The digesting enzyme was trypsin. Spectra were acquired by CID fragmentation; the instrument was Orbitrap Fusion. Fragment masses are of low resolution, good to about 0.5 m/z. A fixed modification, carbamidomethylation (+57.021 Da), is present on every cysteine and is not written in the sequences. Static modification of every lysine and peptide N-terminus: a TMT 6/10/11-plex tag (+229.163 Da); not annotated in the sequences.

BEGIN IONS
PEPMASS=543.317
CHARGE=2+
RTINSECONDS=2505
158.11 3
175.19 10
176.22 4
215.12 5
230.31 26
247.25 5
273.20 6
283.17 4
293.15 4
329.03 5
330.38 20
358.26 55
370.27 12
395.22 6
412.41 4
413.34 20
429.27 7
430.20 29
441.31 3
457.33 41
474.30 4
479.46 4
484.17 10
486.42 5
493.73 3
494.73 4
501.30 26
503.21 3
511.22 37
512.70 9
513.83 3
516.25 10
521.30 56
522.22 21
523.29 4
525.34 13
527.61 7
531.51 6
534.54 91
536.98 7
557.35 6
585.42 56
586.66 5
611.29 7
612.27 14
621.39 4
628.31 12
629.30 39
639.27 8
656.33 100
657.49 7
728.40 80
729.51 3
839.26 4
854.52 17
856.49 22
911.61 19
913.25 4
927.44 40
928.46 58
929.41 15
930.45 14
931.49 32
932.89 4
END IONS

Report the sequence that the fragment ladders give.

From precursor m/z 543.317 and charge 2+, the neutral mass comes to 1084.619 Da.

y series | from C-terminus | start H2O + H+ (19.018):
y1 175.19: +156.17 = R
y 430.20: +255.01 = a gap consistent with R + V
y 501.30: +71.10 = A
y 629.30: +128.00 = Q
y 728.40: +99.10 = V
Remainder from the last y ion to MH+: 357.23 = Q with the terminal +229.16

Start at 1.007 (a proton) and follow the b series from the N-terminus:
b1 358.26: +357.25 = Q with the terminal +229.16
b2 457.33: +99.07 = V
b3 585.42: +128.09 = Q
b4 656.33: +70.91 = A
b6 854.52: +198.19 = a gap consistent with P + T, or V + V
b7 911.61: +57.09 = G
Gap between the last b ion and the whole peptide (MH+, less water): 156.01 = R

That gives QVQA{198.19}GR; these steps do not settle the rest.

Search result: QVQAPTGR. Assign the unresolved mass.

PT accounts for the 198.19 gap (calc. 198.100).
Whole peptide: calculated 1084.619 Da, measured 1084.619.

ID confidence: confident, 99%
What each peak is:
158.11 y1-NH3
175.19 y1
215.12 y2-NH3
330.38 a1
358.26 b1
429.27 a2
430.20 y4
457.33 b2
501.30 y5
534.54 parent-H2O^2+
557.35 a3
585.42 b3
611.29 y6-H2O
612.27 y6-NH3
629.30 y6
656.33 b4
657.49 b4 M+1
728.40 y7
729.51 y7 M+1
854.52 b6
911.61 b7